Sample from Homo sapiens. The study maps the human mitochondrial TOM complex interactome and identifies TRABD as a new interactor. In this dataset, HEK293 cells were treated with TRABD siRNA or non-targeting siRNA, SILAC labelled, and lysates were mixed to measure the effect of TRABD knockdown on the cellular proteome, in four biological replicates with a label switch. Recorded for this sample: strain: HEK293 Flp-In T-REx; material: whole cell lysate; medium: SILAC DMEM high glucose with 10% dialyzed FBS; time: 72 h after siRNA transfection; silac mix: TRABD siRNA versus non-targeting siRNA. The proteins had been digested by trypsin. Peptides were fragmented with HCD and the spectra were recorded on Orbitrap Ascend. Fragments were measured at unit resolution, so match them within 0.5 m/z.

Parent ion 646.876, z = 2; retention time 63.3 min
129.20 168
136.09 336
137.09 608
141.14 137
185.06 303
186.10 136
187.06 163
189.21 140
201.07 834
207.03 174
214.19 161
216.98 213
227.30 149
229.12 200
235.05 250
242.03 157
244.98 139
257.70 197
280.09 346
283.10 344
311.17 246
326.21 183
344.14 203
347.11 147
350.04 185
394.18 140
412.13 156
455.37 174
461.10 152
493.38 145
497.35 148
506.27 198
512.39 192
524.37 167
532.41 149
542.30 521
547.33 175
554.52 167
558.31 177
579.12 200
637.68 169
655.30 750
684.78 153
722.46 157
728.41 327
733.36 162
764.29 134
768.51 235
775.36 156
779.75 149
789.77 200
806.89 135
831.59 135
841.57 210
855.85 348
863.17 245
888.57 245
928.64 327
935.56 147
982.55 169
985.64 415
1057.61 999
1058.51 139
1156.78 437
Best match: K(+8.01)VESLWPIFR(+10.01)
P(correct): 99%
PTMs: a heavy SILAC label on K1 and a heavy SILAC label on R10 | Calculated mass: 1291.7408 Da | Backbone bonds with an ion: 7 of 9 | Organism: Homo sapiens | Residues whose order the peaks leave open: P7-F9
Peak labels:
  185.06 y1
  347.11 b3-H2O
  524.37 y4-H2O
  542.30 y4
  547.33 b5-H2O
  579.12 y9++
  728.41 y5
  733.36 b6-H2O
  841.57 y6
  928.64 y7
  1057.61 y8
  1058.51 y8 13C
  1156.78 y9